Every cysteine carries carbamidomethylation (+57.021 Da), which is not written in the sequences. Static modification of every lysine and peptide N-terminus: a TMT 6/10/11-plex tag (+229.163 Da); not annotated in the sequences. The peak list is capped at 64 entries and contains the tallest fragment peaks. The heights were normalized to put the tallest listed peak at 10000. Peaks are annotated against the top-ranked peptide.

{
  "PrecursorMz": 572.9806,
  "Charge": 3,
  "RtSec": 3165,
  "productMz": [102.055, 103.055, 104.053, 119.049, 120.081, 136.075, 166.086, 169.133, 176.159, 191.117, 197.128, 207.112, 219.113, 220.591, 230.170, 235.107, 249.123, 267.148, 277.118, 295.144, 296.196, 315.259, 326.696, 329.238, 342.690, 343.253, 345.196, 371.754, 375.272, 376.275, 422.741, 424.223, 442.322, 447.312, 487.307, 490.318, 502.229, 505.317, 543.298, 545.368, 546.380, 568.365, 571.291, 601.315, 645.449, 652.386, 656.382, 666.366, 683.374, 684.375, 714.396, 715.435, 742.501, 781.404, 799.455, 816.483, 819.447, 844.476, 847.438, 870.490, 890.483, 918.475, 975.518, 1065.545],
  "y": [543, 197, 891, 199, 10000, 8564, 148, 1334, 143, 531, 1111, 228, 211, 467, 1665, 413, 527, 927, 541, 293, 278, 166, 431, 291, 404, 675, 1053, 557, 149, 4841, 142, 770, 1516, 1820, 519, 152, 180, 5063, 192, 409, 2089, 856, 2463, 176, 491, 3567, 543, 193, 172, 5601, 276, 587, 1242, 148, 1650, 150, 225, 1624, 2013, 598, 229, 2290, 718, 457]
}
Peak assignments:
m/z 376.275: y1
m/z 505.317: y2
m/z 652.386: y3
m/z 326.696: y3++
m/z 799.455: y4
m/z 870.490: y5
m/z 345.196: b1
m/z 571.291: b3
m/z 684.375: b4
m/z 847.438: b5
m/z 918.475: b6
m/z 1065.545: b7
m/z 487.307: y2-H2O
m/z 666.366: b4-H2O
m/z 543.298: a3
m/z 656.382: a4
m/z 819.447: a5
m/z 890.483: a6
m/z 191.117: internal-AF-CO
m/z 207.112: internal-YA-CO
m/z 219.113: internal-AF
m/z 235.107: internal-YA
m/z 249.123: internal-FE-CO
m/z 267.148: internal-FF-CO
m/z 277.118: internal-FE
m/z 295.144: internal-FF
m/z 102.055: immonium E
m/z 120.081: immonium F
m/z 136.075: immonium Y
m/z 230.170: whole tag
Candidates: {"DPEIYAFFEK": "99%"}
Elemental formula: C77[13C]8H123N13[15N]2O22 | Theoretical neutral mass: 1715.9176 Da | Mass error: +1.4 ppm | Intensity explained: 73% | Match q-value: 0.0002 | Observed mass: 1715.920 Da
Probably co-isolated: LPGAFEMPVVAK (3+, m/z 573.01): y2 447.312, y3 546.380, b4 568.365, y4 645.449, b5 715.435, y5 742.501, b6 844.476, b7 975.518

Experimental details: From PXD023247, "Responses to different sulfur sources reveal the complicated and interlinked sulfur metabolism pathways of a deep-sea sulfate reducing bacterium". Source species: Oceanidesulfovibrio marinus. The protease here was trypsin. Measured on Q Exactive Plus (HCD).